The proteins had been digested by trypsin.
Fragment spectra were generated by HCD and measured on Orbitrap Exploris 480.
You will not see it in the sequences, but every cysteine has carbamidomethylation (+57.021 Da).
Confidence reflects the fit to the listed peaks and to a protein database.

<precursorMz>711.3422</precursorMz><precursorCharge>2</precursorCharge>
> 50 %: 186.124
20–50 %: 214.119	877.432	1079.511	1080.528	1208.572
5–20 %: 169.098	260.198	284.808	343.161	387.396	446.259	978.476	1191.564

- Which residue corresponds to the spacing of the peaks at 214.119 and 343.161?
  The gap equals 129.042 and corresponds to glutamate (E), which has a residue mass of 129.043.

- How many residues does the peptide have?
  Peptide length = 13 residues.

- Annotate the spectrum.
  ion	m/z
y2	260.198
y4	446.259
y8	877.432
y9	978.476
y10	1079.511
y11	1208.572
b2	214.119
b3	343.161
a2	186.124

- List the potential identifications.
  NVETTSETNGELK (prob. 0.99)

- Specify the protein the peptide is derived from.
  HIG1 domain-containing protein (BV898_08825, A0A1W0WPH3, Hypsibius exemplaris), residues 21 to 33.

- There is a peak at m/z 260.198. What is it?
  The signal at m/z 260.198 is annotated y2: the last 2 residues (LK), charge 1+.

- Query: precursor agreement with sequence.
  We calculate m/z 711.3414, so the error is +1.2 ppm.

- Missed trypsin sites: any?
  None.